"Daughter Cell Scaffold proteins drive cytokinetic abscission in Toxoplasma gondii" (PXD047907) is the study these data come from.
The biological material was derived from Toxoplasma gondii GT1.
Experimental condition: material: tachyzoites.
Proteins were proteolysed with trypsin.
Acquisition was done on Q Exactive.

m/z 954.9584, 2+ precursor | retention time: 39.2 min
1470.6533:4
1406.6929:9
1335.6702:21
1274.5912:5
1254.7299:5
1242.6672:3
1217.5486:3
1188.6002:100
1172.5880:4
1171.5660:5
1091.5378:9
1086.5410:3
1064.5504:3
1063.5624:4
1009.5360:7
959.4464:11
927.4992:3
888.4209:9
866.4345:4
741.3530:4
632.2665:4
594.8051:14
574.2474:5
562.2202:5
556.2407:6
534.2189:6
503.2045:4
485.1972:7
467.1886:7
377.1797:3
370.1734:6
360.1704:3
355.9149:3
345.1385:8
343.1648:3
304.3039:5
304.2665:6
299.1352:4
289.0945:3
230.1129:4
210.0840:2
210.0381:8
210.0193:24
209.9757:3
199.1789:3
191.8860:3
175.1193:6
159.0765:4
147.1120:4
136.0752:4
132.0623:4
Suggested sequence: SAADSAAFPPQSSLQFER 99%
Mods: none
Molecular formula: C83H125N23O29
Theoretical neutral mass: 1907.9014 Da
Error: +0.5 ppm
Explained intensity: 55%
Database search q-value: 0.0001
Protein match: glutamine--tRNA ligase (TGGT1_217460, S7V1H6)
Residues: 759-776
Protein's organism: Toxoplasma gondii
Precursor neutral mass: 1907.902 Da
Identified fragments:
| m/z | ion |
|---|---|
| 159.0765 | b2 |
| 175.1193 | y1 |
| 230.1129 | b3 |
| 345.1385 | b4 |
| 377.1797 | SAAF internal |
| 485.1972 | b6-H2O |
| 503.2045 | b6 |
| 556.2407 | b7-H2O |
| 574.2474 | b7 |
| 594.8051 | y10^2 |
| 866.4345 | y7 |
| 1091.5378 | y9 |
| 1171.5660 | y10-NH3 |
| 1188.6002 | y10 |
| 1217.5486 | b13 |
| 1335.6702 | y11 |
| 1406.6929 | y12 |